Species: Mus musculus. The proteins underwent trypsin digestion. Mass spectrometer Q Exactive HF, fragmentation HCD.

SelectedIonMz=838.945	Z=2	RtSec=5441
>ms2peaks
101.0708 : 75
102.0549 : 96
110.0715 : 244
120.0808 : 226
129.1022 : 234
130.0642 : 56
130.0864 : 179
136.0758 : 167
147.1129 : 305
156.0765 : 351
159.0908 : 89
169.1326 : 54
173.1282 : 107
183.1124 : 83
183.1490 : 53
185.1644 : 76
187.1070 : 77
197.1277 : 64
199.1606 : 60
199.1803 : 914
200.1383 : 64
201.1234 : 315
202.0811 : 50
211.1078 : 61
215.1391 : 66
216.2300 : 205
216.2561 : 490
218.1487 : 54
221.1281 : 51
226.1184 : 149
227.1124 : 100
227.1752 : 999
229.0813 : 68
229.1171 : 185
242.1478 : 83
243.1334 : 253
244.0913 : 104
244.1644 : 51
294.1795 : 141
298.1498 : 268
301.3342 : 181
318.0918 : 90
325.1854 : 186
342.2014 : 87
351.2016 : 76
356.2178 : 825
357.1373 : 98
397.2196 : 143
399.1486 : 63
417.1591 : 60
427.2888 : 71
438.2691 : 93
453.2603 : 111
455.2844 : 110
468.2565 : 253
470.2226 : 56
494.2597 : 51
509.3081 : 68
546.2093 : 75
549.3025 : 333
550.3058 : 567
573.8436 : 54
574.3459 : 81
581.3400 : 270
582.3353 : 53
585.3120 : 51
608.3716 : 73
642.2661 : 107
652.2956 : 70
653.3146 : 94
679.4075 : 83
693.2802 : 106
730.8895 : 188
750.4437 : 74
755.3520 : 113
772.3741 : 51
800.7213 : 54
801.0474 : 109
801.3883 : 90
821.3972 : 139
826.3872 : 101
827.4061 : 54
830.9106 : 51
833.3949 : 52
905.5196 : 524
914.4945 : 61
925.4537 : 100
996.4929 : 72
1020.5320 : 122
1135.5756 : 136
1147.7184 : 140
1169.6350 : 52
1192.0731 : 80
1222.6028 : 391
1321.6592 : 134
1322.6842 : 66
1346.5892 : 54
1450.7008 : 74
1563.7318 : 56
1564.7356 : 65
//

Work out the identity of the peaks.
y1 +H (156.0765); y2 +A (227.1124); y3 +A (298.1498); y4 +V (397.2196); y5 +A (468.2565); y6 +L (581.3400); y9 +PQV (905.5196); y9^2 (453.2603); y10 +D (1020.5320); y11 +D (1135.5756); y12 +S (1222.6028); y13 +V (1321.6592); y14 +E (1450.7008); b2 +LL (227.1752); b3 +E (356.2178); b4 +V (455.2844); b7 +SDD (772.3741); a2 (199.1803); a4 (427.2888); int. AVA (242.1478); int. SDD (318.0918); int. PQV (325.1854); int. LEV (342.2014); int. VSDD (417.1591); int. PQVL (438.2691); int. PQVLA (509.3081); int. PQVLAV (608.3716); Imm-Q (101.0708); Imm-E (102.0549); Imm-H (110.0715)

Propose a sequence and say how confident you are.
LLEVSDDPQVLAVAAH [firm, 99%]

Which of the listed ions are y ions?
y1, y2, y3, y4, y5, y6, y9, y10, y11, y12, y13 and y14.

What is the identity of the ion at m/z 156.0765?
Identity of m/z 156.0765: y1 - the last residue (H), charge 1+.

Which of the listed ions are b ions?
b2, b3, b4 and b7.

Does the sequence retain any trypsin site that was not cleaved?
There are none.